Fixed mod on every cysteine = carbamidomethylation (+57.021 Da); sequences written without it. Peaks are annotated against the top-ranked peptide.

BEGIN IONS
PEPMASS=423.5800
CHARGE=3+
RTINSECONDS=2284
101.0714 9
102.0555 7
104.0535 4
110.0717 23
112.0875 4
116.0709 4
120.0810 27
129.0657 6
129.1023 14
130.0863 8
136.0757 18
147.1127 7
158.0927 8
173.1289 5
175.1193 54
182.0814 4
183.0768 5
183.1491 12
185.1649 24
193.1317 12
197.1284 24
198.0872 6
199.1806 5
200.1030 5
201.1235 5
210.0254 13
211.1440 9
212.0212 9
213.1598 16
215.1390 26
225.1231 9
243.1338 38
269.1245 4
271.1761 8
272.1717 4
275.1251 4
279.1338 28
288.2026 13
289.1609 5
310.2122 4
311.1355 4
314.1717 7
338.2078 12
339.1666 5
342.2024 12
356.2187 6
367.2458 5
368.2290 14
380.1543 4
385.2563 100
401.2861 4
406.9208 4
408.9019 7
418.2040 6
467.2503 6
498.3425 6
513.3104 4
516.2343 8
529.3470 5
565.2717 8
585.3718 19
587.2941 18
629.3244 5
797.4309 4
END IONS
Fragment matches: 101.07 [imm. Q]; 102.06 [a1]; 112.09 [imm. R-NH3]; 158.09 [y1-NH3]; 173.13 [internal SI-CO]; 175.12 [y1]; 183.15 [internal IP-CO]; 193.13 [y3 2+]; 200.10 [internal AQ]; 201.12 [internal SI]; 211.14 [internal IP]; 215.14 [a2]; 225.12 [b2-H2O]; 243.13 [b2]; 271.18 [y2-NH3]; 288.20 [y2]; 314.17 [internal LEA]; 338.21 [b3-H2O]; 356.22 [b3]; 367.25 [y3-H2O]; 368.23 [y3-NH3]; 385.26 [y3]; 467.25 [b4-H2O]; 498.34 [y4]; 585.37 [y5]
Putative peptide: ELLEAQSIPLR
Chance of being right: 0.99
Modifications: none
Chemical formula: C56H97N15O18
Calculated monoisotopic mass: 1267.7136 Da
Error: +3.6 ppm
Cleavages seen: 7 of 10
Protein: Adenylate kinase 7 (AK7, Q96M32)
Residues: 671-681
Observed mass: 1267.718 Da
Order not fixed by the main ion series: E1-L2, E4-Q6

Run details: Derived from Homo sapiens. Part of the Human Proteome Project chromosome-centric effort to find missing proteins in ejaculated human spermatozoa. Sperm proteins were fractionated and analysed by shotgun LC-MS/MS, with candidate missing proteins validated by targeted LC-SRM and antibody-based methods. Sample conditions: material: ejaculated spermatozoa. The peptides result from digestion with trypsin. MS2 fragmentation method: HCD.